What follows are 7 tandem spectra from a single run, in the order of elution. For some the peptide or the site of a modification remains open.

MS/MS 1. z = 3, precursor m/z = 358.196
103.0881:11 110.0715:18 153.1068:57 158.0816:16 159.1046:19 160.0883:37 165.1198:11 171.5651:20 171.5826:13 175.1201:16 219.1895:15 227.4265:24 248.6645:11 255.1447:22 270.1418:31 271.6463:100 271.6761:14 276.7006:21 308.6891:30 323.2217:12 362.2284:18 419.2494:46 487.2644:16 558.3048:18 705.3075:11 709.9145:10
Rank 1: no confident match

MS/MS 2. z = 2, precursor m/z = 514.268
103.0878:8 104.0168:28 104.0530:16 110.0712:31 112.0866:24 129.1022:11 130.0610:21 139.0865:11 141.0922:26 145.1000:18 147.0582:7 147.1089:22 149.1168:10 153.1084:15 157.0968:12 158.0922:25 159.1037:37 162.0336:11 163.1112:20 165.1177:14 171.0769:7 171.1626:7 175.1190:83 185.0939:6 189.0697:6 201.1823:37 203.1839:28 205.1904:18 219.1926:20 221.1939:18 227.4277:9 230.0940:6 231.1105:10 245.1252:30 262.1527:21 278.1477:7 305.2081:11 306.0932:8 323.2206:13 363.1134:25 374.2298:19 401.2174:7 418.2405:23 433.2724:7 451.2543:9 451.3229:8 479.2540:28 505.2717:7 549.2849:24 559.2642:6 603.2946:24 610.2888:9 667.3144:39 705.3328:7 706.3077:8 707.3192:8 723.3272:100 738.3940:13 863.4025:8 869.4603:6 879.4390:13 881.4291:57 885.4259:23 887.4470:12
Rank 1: unidentified

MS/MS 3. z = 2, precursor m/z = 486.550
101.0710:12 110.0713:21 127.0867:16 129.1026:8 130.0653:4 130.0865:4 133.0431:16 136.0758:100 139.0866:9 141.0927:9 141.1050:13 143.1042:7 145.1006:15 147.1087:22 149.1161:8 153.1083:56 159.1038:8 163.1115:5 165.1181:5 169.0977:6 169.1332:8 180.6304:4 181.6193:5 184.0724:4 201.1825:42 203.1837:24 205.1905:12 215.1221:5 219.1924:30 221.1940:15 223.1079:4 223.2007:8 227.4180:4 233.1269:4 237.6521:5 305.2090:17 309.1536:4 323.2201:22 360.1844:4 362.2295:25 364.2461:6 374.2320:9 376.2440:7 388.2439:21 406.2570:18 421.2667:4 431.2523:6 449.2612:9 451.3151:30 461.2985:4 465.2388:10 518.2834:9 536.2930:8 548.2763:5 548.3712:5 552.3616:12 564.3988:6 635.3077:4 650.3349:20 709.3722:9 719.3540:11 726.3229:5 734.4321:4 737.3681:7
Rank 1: no reliable match

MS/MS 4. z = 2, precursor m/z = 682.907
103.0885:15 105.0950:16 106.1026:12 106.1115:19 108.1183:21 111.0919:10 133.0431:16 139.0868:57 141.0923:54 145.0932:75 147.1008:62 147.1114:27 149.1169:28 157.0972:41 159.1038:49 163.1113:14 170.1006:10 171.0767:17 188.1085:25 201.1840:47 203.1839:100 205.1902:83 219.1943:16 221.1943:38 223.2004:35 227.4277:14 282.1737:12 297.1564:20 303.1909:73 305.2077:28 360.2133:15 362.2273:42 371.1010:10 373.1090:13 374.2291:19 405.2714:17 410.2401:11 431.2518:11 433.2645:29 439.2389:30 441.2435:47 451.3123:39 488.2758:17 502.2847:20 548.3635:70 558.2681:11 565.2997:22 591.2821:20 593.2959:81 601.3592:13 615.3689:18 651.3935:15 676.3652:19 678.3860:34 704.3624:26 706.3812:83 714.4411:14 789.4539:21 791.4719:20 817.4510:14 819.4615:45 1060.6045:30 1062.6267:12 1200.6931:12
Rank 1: not identified

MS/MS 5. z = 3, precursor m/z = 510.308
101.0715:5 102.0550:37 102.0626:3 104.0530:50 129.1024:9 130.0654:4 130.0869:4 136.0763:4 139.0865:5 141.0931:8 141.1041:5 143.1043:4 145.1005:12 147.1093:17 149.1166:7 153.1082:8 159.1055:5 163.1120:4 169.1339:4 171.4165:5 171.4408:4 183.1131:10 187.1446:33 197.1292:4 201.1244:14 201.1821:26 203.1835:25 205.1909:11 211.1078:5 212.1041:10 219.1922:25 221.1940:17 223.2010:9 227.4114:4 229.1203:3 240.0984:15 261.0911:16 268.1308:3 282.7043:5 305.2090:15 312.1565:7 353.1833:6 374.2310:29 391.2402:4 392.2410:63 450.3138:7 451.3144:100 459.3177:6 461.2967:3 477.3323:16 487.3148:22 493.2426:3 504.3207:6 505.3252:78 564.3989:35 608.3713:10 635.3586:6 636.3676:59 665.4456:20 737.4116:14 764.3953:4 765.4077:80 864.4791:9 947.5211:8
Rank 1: (itraq8)-SIMEVTLK(itraq8)
P(correct): 0.95
Could also be: nothing close
PTMs: an iTRAQ 8-plex tag on the N-terminus and an iTRAQ 8-plex tag on K8
What each peak is: y1 (451.3144); y2 (564.3989); y2 2+ (282.7043); y3 (665.4456); b1 (392.2410); b2 (505.3252); b3 (636.3676); b4 (765.4077); b5 (864.4791); b2-H2O (487.3148); b6-H2O (947.5211); a2 (477.3323); a3 (608.3713); a4 (737.4116); int(ME) (261.0911); Imm-E (102.0550); Imm-M (104.0530); whole tag (305.2090)

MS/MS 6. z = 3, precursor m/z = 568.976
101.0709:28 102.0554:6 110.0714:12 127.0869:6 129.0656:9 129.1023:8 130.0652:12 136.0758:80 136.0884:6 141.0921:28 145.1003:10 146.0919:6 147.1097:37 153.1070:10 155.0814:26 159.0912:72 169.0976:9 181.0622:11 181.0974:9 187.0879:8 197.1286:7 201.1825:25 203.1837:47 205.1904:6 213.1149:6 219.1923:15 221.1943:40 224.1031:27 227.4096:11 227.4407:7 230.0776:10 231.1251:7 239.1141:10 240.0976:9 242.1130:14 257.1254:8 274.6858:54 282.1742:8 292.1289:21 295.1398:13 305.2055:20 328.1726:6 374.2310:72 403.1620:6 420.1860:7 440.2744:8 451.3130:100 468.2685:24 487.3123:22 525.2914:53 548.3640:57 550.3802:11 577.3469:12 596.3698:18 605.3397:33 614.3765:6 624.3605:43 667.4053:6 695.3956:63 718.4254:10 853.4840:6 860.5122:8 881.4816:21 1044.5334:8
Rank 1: unknown

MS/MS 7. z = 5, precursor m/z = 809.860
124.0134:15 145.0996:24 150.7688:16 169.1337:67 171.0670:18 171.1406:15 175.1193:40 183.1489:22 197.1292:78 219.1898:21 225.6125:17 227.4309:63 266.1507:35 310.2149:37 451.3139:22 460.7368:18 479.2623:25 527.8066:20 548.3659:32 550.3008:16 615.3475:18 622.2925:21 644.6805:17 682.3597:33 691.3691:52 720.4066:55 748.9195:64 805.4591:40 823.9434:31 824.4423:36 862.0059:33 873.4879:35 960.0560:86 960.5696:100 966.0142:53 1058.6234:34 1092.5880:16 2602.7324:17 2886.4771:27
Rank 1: (itraq8)-DSDK(itraq8)PETPPAVNAPVPVLLGPISGPSLNRPFVR
P(correct): 0.90
Could also be: nothing close
PTMs: an iTRAQ 8-plex tag on the N-terminus and an iTRAQ 8-plex tag on K4
What each peak is: y1 (175.1193); y11 2+ (615.3475); y13 2+ (720.4066); y14 2+ (748.9195); y15 2+ (805.4591); y16 2+ (862.0059); y18 2+ (960.0560); b3 (622.2925); b4 2+ (527.8066); b7 2+ (691.3691); b10 2+ (823.9434); b11 2+ (873.4879); b13 2+ (966.0142); b7-H2O 2+ (682.3597); int(PV-CO) (169.1337); int(PV) (197.1292); int(PPA) (266.1507); int(PPAVN) (479.2623); int(PPAVNA) (550.3008); b10 2+ isotope (824.4423)

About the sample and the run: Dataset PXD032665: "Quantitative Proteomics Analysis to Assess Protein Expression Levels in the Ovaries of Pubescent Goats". The biological source of the sample is Capra hircus. Experimental condition: strain: Anhui white goat; material: ovary; itraq mix: prepubertal and pubertal ovaries. Digestion protease: trypsin. The spectra were recorded on Q Exactive HF.